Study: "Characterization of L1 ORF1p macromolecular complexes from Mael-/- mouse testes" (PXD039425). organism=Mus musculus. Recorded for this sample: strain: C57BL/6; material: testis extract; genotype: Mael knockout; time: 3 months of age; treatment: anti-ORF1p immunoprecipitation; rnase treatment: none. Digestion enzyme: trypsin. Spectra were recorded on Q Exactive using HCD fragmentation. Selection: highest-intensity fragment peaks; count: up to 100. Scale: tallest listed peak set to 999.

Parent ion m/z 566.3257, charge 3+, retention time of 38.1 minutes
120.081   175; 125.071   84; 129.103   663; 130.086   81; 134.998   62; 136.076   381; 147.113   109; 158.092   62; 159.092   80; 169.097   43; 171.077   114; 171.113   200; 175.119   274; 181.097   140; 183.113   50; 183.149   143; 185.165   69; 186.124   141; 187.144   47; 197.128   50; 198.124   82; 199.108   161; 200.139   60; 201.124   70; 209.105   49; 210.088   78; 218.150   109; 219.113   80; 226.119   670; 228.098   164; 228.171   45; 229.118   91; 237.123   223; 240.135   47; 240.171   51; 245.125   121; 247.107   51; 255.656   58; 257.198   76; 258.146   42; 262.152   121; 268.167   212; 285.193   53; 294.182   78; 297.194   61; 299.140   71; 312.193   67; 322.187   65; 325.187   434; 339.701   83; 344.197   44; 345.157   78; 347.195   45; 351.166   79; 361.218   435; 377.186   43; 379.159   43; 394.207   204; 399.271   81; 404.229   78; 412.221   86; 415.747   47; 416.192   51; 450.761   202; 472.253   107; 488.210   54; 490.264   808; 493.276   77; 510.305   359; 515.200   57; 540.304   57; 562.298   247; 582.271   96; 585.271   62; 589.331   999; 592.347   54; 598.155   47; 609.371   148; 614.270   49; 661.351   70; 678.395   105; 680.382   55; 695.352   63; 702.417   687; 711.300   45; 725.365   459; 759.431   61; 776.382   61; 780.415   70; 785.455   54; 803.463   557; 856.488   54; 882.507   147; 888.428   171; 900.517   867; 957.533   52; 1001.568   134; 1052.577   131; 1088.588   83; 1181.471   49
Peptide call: (cam)-KVPQVSTPTLVEVSR (prob. 0.90)
Elemental formula: C74H129N21O24 | Mass error: +2.0 ppm | Intensity explained: 62% | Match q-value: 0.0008 | Observed mass: 1695.955 Da | Residues the ladder does not order: P3-Q4
Annotation:
158.092  y1-NH3
171.113  int. TP-CO
175.119  y1
181.097  int. TP-H2O
183.113  b3-NH3++
186.124  b1
197.128  int. VP
198.124  int. PQ-CO
199.108  int. TP
201.124  int. VE-CO
226.119  int. PQ
229.118  int. VE
237.123  y4-NH3++
245.125  y2-NH3
255.656  b4++
257.198  a2
262.152  y2
268.167  b2-NH3
285.193  b2
294.182  int. PTL-H2O
312.193  int. PTL
325.187  int. VPQ
339.701  b6-H2O++
344.197  y3-NH3
361.218  y3
412.221  int. PQVS
450.761  y8++
472.253  y4-H2O
490.264  y4
493.276  b4-NH3
510.305  b4
540.304  int. PTLVE
589.331  y5
592.347  b5-NH3
609.371  b5
678.395  b6-H2O
702.417  y6
785.455  y7-H2O
803.463  y7
882.507  y8-H2O
900.517  y8
1001.568  y9
1088.588  y10